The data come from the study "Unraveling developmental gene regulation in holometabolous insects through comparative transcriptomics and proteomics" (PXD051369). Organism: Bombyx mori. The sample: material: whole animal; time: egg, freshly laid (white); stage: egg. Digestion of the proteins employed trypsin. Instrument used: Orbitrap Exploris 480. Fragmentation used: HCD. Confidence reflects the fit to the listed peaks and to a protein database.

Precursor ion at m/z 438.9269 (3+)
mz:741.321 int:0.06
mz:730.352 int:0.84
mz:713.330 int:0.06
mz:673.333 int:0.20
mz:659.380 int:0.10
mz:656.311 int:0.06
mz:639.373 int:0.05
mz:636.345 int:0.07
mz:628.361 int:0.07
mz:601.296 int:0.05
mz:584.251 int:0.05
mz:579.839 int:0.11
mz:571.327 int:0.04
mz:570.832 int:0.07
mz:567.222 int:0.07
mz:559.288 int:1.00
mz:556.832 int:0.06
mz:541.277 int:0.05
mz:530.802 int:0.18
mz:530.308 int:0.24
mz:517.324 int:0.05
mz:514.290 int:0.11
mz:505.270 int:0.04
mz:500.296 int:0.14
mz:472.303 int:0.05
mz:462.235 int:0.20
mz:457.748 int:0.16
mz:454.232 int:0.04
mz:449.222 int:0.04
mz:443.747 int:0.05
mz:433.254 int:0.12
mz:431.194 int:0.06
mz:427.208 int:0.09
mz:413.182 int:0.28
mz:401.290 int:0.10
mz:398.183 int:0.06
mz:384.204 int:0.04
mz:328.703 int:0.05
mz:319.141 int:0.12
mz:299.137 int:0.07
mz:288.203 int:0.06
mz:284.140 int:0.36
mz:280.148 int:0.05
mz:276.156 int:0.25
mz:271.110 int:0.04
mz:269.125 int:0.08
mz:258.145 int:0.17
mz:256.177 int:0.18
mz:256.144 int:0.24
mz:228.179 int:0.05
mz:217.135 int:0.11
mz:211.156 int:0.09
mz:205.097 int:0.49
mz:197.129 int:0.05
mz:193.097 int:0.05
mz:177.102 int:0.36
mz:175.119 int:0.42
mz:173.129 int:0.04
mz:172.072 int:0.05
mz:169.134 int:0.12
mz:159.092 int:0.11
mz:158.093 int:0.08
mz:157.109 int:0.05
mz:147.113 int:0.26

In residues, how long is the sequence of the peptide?
Number of residues: 10.

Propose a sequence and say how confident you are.
RVPFREELLR
Match confidence: secure

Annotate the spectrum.
y1-H2O = 157.109 | y1-NH3 = 158.093 | y1 = 175.119 | a2 = 228.179 | b2 = 256.177 | y2 = 288.203 | b5++ = 328.703 | y3 = 401.290 | prec-NH3+++ = 433.254 | b7++ = 457.748 | a4 = 472.303 | b4 = 500.296 | b8++ = 514.290 | y8++ = 530.308 | b9++ = 570.832 | y9-NH3++ = 571.327 | y9++ = 579.839 | b5-NH3 = 639.373 | y5 = 659.380
Likely also present: FGNPWEK (2+), giving y1 = 147.113 | b2 = 205.097 | y2 = 276.156 | b3 = 319.141 | y3 = 462.235 | y4 = 559.288 | y5 = 673.333 | y6 = 730.352